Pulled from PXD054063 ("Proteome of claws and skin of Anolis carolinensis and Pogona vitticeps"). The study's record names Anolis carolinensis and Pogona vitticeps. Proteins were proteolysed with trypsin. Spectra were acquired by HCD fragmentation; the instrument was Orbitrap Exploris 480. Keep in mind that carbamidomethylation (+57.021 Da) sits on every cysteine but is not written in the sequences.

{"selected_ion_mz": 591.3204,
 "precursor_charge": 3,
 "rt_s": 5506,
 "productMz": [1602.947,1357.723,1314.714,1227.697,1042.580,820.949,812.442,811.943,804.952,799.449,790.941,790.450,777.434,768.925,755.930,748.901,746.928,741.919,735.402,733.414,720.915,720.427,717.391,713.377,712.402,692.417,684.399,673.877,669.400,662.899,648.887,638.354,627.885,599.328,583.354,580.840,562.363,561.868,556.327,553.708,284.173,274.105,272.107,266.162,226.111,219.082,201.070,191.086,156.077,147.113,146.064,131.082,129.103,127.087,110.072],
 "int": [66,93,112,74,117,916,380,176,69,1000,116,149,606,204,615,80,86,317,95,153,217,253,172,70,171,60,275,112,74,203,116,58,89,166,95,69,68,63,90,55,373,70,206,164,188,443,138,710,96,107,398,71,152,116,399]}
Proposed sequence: MSADAMLRALLGSK[+43.0058]HK (probable, 85%)
Monoisotopic mass: 1770.9233 Da; Bond coverage: 10 of 15; Precursor neutral mass: 1770.939 Da; Residues whose order the peaks leave open: L7-L10, G12-K14
Peak annotations:
immonium H	110.07
y1-H2O+	129.10
y1+	147.11
a2+	191.09
b2-H2O+	201.07
b2+	219.08
y2-H2O+	266.16
b3-H2O+	272.11
int SAD	274.11
y2+	284.17
y10++	583.35
y5+	599.33
y11++	648.89
y12++	684.40
y6+	712.40
y13-NH3++	733.41
y13++	741.92
y14-NH3++	768.93
y14++	777.43
y15-H2O++	811.94
y15-NH3++	812.44
y15++	820.95